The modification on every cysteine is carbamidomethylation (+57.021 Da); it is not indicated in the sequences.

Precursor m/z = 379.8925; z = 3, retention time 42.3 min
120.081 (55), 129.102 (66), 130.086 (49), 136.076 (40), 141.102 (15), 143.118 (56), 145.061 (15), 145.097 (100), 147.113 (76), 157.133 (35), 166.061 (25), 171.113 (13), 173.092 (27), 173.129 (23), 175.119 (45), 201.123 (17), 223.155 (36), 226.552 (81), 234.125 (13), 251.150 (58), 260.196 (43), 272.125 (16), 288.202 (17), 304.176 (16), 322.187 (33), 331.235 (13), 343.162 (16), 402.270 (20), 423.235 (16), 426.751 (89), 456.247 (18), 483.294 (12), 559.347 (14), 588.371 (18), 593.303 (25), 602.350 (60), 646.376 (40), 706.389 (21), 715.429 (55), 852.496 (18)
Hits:
  TAIHIAEAALK	99%
Molecular formula: C51H88N14O15; Monoisotopic mass: 1136.6554 Da; Backbone bonds with an ion: 8 of 10; Organism: Fervidobacterium changbaicum; Measured neutral mass: 1136.656 Da; Termini: one end was not made by the enzyme
Fragment matches:
129.10: y1-H2O+
130.09: y1-NH3+
145.10: a2+
147.11: y1+
173.09: b2+
223.16: internal-IH-CO
251.15: internal-IH
260.20: y2+
272.13: internal-AEA
322.19: internal-AIH
331.24: y3+
343.16: internal-AEAA
402.27: y4+
423.24: b4+
426.75: y8++
483.29: y9++
602.35: y6+
715.43: y7+
852.50: y8+

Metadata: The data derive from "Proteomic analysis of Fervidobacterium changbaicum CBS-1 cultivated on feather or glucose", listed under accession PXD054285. Organism of origin: Fervidobacterium changbaicum. Sample conditions: strain: CBS-1; genome: CP026721. For digestion, trypsin was used. Instrument: Orbitrap Exploris 480.